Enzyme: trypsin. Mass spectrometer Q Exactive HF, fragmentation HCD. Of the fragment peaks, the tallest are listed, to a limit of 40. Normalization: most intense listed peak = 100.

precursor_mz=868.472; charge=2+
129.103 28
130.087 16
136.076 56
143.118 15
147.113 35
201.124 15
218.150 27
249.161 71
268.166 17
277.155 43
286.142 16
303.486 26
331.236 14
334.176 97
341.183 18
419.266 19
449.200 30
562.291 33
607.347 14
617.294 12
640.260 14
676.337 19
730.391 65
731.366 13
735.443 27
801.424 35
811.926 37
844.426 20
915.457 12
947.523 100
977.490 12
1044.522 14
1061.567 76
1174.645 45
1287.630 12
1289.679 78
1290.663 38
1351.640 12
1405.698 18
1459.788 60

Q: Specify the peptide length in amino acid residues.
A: Length: 15 residues.

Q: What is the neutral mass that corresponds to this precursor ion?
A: 1734.929 Da, found by subtracting 1.00728 from the m/z and multiplying the difference by 2.

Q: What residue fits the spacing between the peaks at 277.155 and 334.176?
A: The residue mass of glycine (G) is 57.021, which matches the gap of 57.021.

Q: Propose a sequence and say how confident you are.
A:
- IYGIDINPDKFELAK, 99%

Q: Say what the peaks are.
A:
947.52  y8
334.18  b3
1289.68  y11
1061.57  y9
249.16  a2
730.39  y13^2
1459.79  y13
136.08  imm(Y)
1174.65  y10
277.16  b2
811.93  y14^2
147.11  y1
562.29  b5
129.10  y1-H2O
218.15  y2
735.44  y6
1405.70  b12
341.18  int. PDK
130.09  y1-NH3
286.14  int. GID
201.12  y2-NH3
331.24  y3
607.35  y5
617.29  int. PDKFE

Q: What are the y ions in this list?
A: y1, y2, y3, y5, y6, y8, y9, y10, y11, y13 and y14.

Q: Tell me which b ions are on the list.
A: b2, b3, b5 and b12.